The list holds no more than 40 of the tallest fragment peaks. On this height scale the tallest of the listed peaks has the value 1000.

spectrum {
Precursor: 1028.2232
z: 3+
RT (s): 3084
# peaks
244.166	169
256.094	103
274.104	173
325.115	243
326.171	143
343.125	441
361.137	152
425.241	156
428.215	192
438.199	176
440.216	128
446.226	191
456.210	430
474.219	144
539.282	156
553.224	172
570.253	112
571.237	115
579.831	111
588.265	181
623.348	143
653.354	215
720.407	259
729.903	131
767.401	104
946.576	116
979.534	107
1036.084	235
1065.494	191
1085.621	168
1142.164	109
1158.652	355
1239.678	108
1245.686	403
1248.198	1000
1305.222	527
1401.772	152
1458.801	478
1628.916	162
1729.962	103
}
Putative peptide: N[Deamidated]GTSINPDLVIDLTGIGGVSPDLISKFNPK (confidence 98%)
Chemical formula: C137H224N34O46
Mass error: +7.9 ppm
Cleavages seen: 17 of 29
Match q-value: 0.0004
Protein match: Uncharacterized protein (MMP1498, Q6LX54)
Protein positions: 100-129
Taxon: Methanococcus maripaludis
Assignments: 244.17 = y2, 256.09 = b3-H2O, 274.10 = b3, 326.17 = internal PDL, 343.13 = b4-H2O, 361.14 = b4, 425.24 = internal PDLV, 440.22 = internal INPD, 446.23 = a5, 456.21 = b5-H2O, 474.22 = b5, 570.25 = b6-H2O, 571.24 = b6-NH3, 579.83 = y10^2, 588.27 = b6, 623.35 = y11^2, 653.35 = internal PDLVID, 720.41 = y6, 729.90 = y14^2, 946.58 = y8, 979.53 = y19^2, 1036.08 = y20^2, 1085.62 = y21^2, 1142.16 = y22^2, 1158.65 = y10, 1239.68 = y24-NH3^2, 1245.69 = y11, 1248.20 = y24^2, 1305.22 = y25^2, 1401.77 = y13, 1458.80 = y14, 1628.92 = y16, 1729.96 = y17

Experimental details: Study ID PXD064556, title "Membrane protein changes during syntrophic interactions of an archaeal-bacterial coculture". Organisms in this study: Nitratidesulfovibrio vulgaris str. Hildenborough and Methanococcus maripaludis S2. The sample: treatment: monoculture; material: whole cells; medium: CCMA medium, anaerobic, 37 °C; time: stationary phase. Peptides were produced with trypsin as the protease. Instrument = Orbitrap Exploris 480; fragmentation = HCD.